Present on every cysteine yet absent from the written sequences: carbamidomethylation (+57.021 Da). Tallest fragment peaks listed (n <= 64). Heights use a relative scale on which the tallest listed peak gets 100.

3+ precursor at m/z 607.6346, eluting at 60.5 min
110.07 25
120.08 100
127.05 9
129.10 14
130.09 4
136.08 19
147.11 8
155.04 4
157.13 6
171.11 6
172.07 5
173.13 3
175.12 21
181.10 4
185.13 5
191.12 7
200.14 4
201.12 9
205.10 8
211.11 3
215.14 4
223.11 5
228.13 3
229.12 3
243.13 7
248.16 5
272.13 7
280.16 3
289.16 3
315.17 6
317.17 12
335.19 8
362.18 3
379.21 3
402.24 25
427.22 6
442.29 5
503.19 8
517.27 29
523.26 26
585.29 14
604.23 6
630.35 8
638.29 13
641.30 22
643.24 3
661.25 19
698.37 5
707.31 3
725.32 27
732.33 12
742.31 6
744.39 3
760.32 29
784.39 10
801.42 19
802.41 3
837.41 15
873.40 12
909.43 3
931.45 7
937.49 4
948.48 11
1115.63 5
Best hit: DSYHTGVIFGNIDLNR
Conf.: firm
Could also be: n/a
Explained intensity: 59%
Bond coverage: 12 of 15
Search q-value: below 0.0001
Measured neutral mass: 1819.882 Da
Ion assignments: 175.12 y1 | 289.16 y2 | 402.24 y3 | 517.27 y4 | 630.35 y5 | 744.39 y6 | 801.42 y7 | 948.48 y8 | 503.19 b4 | 604.23 b5 | 661.25 b6 | 760.32 b7 | 873.40 b8 | 272.13 y2-NH3 | 784.39 y7-NH3 | 931.45 y8-NH3 | 643.24 b6-H2O | 742.31 b7-H2O | 732.33 a7 | 172.07 int GN | 200.14 int NI-CO | 201.12 int ID-CO | 205.10 int FG | 228.13 int NI | 229.12 int ID | 110.07 imm(H) | 120.08 imm(F) | 136.08 imm(Y)
Likely also present: AFVGHEPVVALLSYSTK [z=3] - 147.11 y1 | 248.16 y2 | 335.19 y3 | 585.29 y5 | 641.30 b6 | 698.37 y6

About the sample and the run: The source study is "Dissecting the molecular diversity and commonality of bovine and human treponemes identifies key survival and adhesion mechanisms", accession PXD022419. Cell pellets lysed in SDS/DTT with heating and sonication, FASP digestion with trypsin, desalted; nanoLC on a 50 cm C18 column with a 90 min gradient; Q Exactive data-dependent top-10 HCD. Sample details: material: cell pellet. Protein cleavage by trypsin. The instrument was Q Exactive.